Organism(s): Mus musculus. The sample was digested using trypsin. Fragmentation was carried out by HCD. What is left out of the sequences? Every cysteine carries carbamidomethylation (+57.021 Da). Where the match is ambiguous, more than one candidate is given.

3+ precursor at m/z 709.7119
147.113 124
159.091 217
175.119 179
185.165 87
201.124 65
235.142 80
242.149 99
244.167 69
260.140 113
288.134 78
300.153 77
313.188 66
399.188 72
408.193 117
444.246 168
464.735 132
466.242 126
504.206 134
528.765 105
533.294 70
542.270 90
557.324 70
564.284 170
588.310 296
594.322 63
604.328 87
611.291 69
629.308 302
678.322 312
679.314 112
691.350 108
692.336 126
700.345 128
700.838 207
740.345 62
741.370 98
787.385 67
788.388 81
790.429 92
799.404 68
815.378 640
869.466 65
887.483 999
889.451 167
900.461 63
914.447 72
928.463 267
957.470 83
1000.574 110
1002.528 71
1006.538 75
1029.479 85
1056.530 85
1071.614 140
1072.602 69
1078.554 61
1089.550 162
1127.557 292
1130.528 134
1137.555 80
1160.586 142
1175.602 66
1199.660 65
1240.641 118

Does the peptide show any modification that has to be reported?
No, nothing to report.

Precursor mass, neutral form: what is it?
The m/z less the proton mass (1.00728), all multiplied by 3, is 2126.114 Da.

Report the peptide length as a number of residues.
The peptide is 19 residues long.

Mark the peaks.
  147.113 y1 +K
  533.294 y4 +KEE
  604.328 y5 +A
  790.429 y7 +SV
  887.483 y8 +P
  444.246 y8++
  1000.574 y9 +L
  1071.614 y10 +A
  1199.660 y11 +Q
  542.270 b5
  629.308 b6 +S
  815.378 b7 +W
  408.193 b7++
  928.463 b8 +I
  464.735 b8++
  1056.530 b9 +Q
  528.765 b9++
  1127.557 b10 +A
  564.284 b10++
  1240.641 b11 +L
  869.466 y8-H2O
  611.291 b6-H2O
  399.188 b7-H2O++
  787.385 a7
  242.149 internal IQ
  313.188 internal IQA
  159.091 Imm-W

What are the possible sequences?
{"RAGEQSWIQALPSVAKEEK": "99%"}

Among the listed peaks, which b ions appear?
b5, b6, b7, b8, b9, b10 and b11.

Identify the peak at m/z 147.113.
It is y1 at m/z 147.113: the last residue (K), charge 1+.